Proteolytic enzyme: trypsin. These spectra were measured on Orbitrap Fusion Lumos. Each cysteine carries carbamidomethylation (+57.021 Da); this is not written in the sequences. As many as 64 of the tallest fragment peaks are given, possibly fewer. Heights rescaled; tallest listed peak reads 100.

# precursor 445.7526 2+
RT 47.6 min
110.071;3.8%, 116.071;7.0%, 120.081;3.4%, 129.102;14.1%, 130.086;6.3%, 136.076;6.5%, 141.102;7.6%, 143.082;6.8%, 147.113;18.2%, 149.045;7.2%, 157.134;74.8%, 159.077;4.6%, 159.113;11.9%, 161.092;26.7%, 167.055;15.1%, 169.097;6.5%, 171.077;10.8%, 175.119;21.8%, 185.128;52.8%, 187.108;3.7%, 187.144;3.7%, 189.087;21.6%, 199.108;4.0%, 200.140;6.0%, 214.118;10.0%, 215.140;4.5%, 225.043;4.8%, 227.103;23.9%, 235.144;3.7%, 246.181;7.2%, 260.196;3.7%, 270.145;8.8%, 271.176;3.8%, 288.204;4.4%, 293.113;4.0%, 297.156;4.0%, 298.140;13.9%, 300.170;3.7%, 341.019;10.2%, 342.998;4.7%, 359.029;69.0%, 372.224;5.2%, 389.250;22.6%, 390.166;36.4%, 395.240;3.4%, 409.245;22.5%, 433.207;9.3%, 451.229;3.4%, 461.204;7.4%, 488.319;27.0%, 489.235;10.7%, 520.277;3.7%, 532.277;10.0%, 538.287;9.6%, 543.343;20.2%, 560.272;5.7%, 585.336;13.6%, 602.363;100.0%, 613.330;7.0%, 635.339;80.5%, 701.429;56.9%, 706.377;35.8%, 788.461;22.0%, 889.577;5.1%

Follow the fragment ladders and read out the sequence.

The precursor's neutral mass is 889.491 Da, given m/z 445.7526 and charge 2+.

y fragments, read from the C-terminus, starting with one water and one proton (19.018):
y1 147.113: +128.095 = K
y2 246.181: +99.068 = V
y3 409.245: +163.064 = Y
y4 538.287: +129.042 = E
y5 635.339: +97.052 = P
y6 706.377: +71.038 = A
Difference between MH+ and the last y ion: 184.12 = a gap that could be A + L/I

The steps fix <gap 184.12>APEYVK, where a mass stands for residues that they leave open.

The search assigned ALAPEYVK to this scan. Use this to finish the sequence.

Gap 184.12 -> AL (184.121)
Total: 889.491 Da calculated, 889.491 Da from the precursor.

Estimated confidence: almost certain
Marked peaks: 147.11 y(1), 246.18 y(2), 409.25 y(3), 538.29 y(4), 635.34 y(5), 706.38 y(6), 185.13 b(2), 129.10 y(1)-H2O, 130.09 y(1)-NH3, 520.28 y(4)-H2O, 157.13 a(2), 298.14 internal APE, 390.17 internal PEY, 461.20 internal APEY, 489.24 internal PEYV, 136.08 Y immonium
Likely also present: TSVNVTLR (2+, m/z 445.26): 175.12 y(1), 189.09 b(2), 288.20 y(2), 389.25 y(3), 488.32 y(4), 602.36 y(5), 701.43 y(6), 788.46 y(7)